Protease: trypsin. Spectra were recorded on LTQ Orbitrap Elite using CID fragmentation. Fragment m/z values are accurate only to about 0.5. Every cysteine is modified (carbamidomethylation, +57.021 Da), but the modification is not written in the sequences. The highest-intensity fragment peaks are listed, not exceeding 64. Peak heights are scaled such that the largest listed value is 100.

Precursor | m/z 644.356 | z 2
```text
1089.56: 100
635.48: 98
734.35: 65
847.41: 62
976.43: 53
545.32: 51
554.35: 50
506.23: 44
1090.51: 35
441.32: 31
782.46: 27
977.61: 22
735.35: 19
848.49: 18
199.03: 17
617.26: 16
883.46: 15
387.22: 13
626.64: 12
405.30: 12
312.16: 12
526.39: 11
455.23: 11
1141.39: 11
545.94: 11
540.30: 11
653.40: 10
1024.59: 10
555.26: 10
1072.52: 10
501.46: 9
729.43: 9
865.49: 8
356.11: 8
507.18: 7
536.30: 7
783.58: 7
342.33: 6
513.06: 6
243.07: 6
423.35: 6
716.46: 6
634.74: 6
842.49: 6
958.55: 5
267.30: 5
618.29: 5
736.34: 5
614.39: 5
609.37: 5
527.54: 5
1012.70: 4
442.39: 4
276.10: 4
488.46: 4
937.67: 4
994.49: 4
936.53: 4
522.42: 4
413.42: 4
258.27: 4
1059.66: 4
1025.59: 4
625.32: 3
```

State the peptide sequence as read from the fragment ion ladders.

The uncharged mass of the precursor at m/z 644.356 (2+) is 1286.697 Da.

Reading the y ions from the C-terminus, with water plus a proton (19.018) as the start:
y2 276.10: +257.08 = a gap (could be A + W, or C(+57.02) + P, or E + K/Q, or R + T, in either order)
y3 405.30: +129.20 = E
y4 506.23: +100.93 = T
y6 734.35: +228.12 = a gap (could be D + L/I, or E + V, or M + P, or N + N, in either order)
y7 847.41: +113.06 = L/I
y8 976.43: +129.02 = E
y9 1089.56: +113.13 = L/I
Remaining mass between the last y ion and MH+: 198.14 = a gap (could be P + T, or V + V, in either order)

The b series goes from the N-terminus, and its starting value is a proton (1.007):
b2 199.03: +198.02 = a gap (could be P + T, or V + V, in either order)
b3 312.16: +113.13 = L/I
b4 441.32: +129.16 = E
b5 554.35: +113.03 = L/I
b6 653.40: +99.05 = V
b7 782.46: +129.06 = E
b8 883.46: +101.00 = T
From the last b ion to the whole peptide (MH+, less water): 386.23 = residues left unassigned

Reading, N- to C-terminus: <gap 198.02>LELVETE<gap 257.08> (unresolved stretches are given as masses). Read L as L or I.

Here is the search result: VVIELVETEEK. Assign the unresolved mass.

198.02 Da is VV, whose residues add up to 198.137.
257.08 Da is EK, whose residues add up to 257.138.
Whole peptide: calculated 1286.697 Da, measured 1286.697.

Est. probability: 99%
Assigned peaks:
199.03,b2
276.10,y2
312.16,b3
387.22,y3-H2O
405.30,y3
423.35,b4-H2O
441.32,b4
442.39,b4 13C
506.23,y4
507.18,y4 13C
526.39,a5
536.30,b5-H2O
545.32,y9++
554.35,b5
555.26,b5 13C
617.26,y5-H2O
635.48,precursor-H2O++
653.40,b6
716.46,y6-H2O
734.35,y6
735.35,y6 13C
782.46,b7
783.58,b7 13C
847.41,y7
848.49,y7 13C
865.49,b8-H2O
883.46,b8
958.55,y8-H2O
976.43,y8
977.61,y8 13C
994.49,b9-H2O
1072.52,y9-NH3
1089.56,y9
1090.51,y9 13C